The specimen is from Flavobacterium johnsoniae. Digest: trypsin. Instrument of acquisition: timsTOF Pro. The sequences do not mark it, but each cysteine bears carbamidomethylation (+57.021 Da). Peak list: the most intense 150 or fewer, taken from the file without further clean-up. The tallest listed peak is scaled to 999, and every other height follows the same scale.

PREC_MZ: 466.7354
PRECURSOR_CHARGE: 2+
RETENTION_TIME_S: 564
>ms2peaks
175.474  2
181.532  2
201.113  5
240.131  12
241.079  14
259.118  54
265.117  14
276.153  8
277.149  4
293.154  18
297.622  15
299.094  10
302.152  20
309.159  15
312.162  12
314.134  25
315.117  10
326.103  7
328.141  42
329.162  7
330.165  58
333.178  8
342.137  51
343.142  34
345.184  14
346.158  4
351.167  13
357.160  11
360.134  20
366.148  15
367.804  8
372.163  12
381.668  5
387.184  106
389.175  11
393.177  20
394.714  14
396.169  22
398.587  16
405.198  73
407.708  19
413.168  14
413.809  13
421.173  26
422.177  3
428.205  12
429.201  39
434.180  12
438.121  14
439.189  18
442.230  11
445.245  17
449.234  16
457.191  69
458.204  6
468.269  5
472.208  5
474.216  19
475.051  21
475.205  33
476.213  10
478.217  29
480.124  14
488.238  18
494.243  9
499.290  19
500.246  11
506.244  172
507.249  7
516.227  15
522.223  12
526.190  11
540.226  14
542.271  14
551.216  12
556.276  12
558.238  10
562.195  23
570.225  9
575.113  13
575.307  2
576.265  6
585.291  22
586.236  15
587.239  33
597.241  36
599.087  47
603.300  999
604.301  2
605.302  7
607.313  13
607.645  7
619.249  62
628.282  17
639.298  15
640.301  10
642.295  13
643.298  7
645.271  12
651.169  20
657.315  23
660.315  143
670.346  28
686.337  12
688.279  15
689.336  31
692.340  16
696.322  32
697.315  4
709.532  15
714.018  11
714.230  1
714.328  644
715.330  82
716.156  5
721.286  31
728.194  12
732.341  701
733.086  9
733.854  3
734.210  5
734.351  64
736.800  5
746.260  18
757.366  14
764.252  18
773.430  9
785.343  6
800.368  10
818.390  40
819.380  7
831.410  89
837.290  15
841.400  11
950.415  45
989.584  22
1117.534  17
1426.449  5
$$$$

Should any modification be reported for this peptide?
Nope.

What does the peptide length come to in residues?
Number of residues: 8.

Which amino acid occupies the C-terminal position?
The residue is lysine (K).

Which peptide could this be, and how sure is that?
TVEPTEEK
How sure: 0.99
Other candidates: none found

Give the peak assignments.
276.153 is y2+ | 405.198 is y3+ | 506.244 is y4+ | 603.300 is y5+ | 302.152 is y5++ | 732.341 is y6+ | 831.410 is y7+ | 330.165 is b3+ | 657.315 is b6+ | 387.184 is y3-H2O+ | 488.238 is y4-H2O+ | 585.291 is y5-H2O+ | 714.328 is y6-H2O+ | 639.298 is b6-H2O+ | 457.191 is internal EPTE | 507.249 is y4+ M+1 | 604.301 is y5+ M+1 | 640.301 is b6-H2O+ M+1 | 715.330 is y6-H2O+ M+1

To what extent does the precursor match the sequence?
Theory gives m/z 466.7322; the error is then +6.9 ppm.

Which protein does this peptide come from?
Peptide chain release factor 3 (prfC, A0A1M6S857), residues 286 to 293.

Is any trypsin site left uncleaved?
Zero.